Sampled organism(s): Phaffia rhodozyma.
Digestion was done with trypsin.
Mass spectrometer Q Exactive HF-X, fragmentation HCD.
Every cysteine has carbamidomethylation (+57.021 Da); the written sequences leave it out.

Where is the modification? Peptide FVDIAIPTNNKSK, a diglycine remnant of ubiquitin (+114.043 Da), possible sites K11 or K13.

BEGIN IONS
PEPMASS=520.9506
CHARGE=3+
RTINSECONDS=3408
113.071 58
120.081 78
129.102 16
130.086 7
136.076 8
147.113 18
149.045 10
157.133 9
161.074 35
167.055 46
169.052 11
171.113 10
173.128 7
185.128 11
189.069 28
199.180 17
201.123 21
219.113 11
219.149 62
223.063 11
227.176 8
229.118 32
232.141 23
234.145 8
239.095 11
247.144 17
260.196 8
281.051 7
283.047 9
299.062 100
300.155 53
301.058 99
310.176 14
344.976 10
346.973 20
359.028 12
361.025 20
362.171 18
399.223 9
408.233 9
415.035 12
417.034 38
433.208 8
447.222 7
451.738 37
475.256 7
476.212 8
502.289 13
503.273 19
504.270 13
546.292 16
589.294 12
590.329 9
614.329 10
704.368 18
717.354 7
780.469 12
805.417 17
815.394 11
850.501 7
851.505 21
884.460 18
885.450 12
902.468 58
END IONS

The observation of y_1 at 147.113 and y_2 at 234.145 is consistent with K11 and inconsistent with K13. Site: K11. Peptide: FVDIAIPTNNK(+114.04)SK.

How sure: 0.99
Assignments:
147.113,y_1
234.145,y_2
590.329,y_4
704.368,y_5
805.417,y_6
902.468,y_7
451.738,y_7^2
247.144,b_2
362.171,b_3
475.256,b_4
546.292,b_5
129.102,y_1-H2O
130.086,y_1-NH3
884.460,y_7-H2O
885.450,y_7-NH3
219.149,a_2
300.155,DIA internal
399.223,VDIA internal
120.081,imm. F